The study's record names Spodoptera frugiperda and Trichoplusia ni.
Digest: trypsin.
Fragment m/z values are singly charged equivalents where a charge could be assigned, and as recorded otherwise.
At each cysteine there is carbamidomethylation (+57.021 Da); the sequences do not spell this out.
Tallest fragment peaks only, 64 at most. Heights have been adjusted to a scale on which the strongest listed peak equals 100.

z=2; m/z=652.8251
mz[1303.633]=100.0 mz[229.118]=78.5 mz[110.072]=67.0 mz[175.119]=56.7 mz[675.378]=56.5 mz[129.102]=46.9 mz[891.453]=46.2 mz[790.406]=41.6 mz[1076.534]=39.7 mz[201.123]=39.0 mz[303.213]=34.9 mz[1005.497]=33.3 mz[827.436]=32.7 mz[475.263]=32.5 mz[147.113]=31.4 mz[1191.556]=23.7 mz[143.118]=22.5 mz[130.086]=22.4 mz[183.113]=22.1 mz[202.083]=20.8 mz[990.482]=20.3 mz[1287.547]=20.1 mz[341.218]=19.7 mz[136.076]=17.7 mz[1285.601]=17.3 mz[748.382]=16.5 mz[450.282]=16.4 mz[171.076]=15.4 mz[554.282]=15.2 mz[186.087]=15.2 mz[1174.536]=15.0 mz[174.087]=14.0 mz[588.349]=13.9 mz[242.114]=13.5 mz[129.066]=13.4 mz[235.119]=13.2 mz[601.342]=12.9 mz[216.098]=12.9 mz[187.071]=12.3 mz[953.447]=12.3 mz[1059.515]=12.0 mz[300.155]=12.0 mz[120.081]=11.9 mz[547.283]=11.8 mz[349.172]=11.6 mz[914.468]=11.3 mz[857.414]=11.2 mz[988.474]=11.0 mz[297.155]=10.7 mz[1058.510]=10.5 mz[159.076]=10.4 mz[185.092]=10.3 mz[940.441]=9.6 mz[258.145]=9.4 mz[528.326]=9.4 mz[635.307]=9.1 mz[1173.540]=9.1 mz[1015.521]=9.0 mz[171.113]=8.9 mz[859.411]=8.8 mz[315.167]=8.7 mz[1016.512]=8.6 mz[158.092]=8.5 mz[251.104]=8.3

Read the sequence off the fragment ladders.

The precursor, m/z 652.8251 with charge state 2+, has neutral mass 1303.636 Da.

For the y series, read from the C-terminus and start from water plus a proton (19.018):
y1 147.113: +128.095 = K
y2 303.213: +156.100 = R
y4 475.263: +172.050 = tentatively D + G, order unknown
y5 588.349: +113.086 = L/I
y6 675.378: +87.029 = S
y7 790.406: +115.028 = D
y8 891.453: +101.047 = T
y9 1005.497: +114.044 = N
y10 1076.534: +71.037 = A
y11 1191.556: +115.022 = D
From the end of the y ladder to the whole peptide (MH+): 113.09 = L/I

We read the b series from the N-terminus, starting from a proton (1.007):
b2 229.118: +228.111 = tentatively D + L/I, or E + V, or M + P, order unknown
b3 300.155: +71.037 = A

That gives LDANTDSL(172.050 Da)RK; these steps do not settle the rest. L is written for L/I.

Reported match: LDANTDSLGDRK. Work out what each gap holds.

Gap 172.050 -> GD (172.048)
Its calculated mass is 1303.637 Da, and the precursor gives 1303.636.

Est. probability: 99%
What each peak is: 147.113: y1 | 303.213: y2 | 475.263: y4 | 588.349: y5 | 675.378: y6 | 790.406: y7 | 891.453: y8 | 1005.497: y9 | 1076.534: y10 | 1191.556: y11 | 229.118: b2 | 300.155: b3 | 129.102: y1-H2O | 130.086: y1-NH3 | 988.474: y9-NH3 | 1059.515: y10-NH3 | 1173.540: y11-H2O | 1174.536: y11-NH3 | 201.123: a2 | 143.118: internal LG-CO | 158.092: internal AN-CO | 159.076: internal DA-CO | 171.113: internal LG | 186.087: internal AN | 187.071: internal DA | 216.098: internal NT | 258.145: internal SLG